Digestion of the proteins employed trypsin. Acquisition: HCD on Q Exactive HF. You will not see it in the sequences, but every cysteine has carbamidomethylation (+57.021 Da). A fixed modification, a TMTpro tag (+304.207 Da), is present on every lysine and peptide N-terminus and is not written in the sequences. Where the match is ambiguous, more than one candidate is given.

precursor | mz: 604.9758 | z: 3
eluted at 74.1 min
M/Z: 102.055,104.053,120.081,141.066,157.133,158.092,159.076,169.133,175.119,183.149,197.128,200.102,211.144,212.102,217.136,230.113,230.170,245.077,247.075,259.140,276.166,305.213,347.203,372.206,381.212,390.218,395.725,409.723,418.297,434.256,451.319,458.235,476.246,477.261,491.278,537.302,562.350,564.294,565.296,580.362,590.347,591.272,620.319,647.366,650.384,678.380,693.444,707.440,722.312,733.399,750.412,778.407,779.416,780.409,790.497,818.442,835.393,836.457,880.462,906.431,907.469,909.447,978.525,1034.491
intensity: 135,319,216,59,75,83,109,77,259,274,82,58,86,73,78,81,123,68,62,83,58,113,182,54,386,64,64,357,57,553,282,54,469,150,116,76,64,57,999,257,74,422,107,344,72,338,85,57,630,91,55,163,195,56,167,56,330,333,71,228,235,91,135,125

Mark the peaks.
175.119 = y1 +R, 276.166 = y2 +T, 347.203 = y3 +A, 476.246 = y4 +E, 591.272 = y5 +D, 722.312 = y6 +M, 835.393 = y7 +L, 906.431 = y8 +A, 1034.491 = y10 +GA, 434.256 = b1 +E, 565.296 = b2 +M, 678.380 = b3 +L, 836.457 = b5 +TG, 978.525 = b7 +AA, 158.092 = y1-NH3, 259.140 = y2-NH3, 458.235 = y4-H2O, 230.113 = y4-NH3^2, 818.442 = b5-H2O, 537.302 = a2, 650.384 = a3, 141.066 = internal TG-H2O, 159.076 = internal TG, 200.102 = internal GAA, 245.077 = internal DE, 247.075 = internal MD, 102.055 = imm(E), 104.053 = imm(M), 305.213 = cleaved tag

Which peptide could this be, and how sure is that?
EMLTGAALMDEATR
Confidence: high, 99%
Also possible: none

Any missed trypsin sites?
Zero missed sites.

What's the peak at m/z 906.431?
At m/z 906.431: y8, corresponding to the last 8 residues (ALMDEATR), charge 1+.

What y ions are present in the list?
y1, y2, y3, y4, y5, y6, y7, y8 and y10.